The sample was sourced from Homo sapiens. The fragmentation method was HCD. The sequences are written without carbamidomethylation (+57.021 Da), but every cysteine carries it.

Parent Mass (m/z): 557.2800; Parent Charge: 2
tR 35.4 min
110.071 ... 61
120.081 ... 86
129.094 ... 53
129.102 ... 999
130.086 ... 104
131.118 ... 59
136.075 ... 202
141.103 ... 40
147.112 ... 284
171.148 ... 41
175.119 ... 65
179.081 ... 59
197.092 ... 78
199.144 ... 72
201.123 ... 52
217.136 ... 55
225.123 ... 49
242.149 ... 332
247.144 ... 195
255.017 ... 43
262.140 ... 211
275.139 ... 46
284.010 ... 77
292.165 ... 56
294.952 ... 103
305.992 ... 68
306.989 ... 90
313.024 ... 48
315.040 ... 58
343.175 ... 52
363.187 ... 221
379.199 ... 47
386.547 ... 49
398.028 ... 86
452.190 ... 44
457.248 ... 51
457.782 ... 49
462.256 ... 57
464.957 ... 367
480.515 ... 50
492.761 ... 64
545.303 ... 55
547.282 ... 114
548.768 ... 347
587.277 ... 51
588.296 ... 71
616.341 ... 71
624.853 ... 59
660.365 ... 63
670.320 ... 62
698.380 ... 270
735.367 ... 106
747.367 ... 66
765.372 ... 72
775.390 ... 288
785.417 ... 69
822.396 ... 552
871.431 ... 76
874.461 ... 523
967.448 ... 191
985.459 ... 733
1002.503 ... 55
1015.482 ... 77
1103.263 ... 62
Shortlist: {"KYSWSVTDK": "99%"}
Modified residues: none
Monoisotopic mass: 1112.5502 Da
Error: -4.3 ppm
Protein: Spermatid perinuclear RNA-binding protein (STRBP, Q96SI9)
Measured neutral mass: 1112.545 Da
Identified fragments: {"129.102": "y1-H2O", "130.086": "y1-NH3", "136.075": "imm Y", "147.112": "y1", "262.140": "y2", "275.139": "b2-NH3", "292.165": "b2", "363.187": "y3", "379.199": "b3", "462.256": "y4", "548.768": "parent-NH3++", "735.367": "y6", "822.396": "y7", "967.448": "b8", "985.459": "y8"}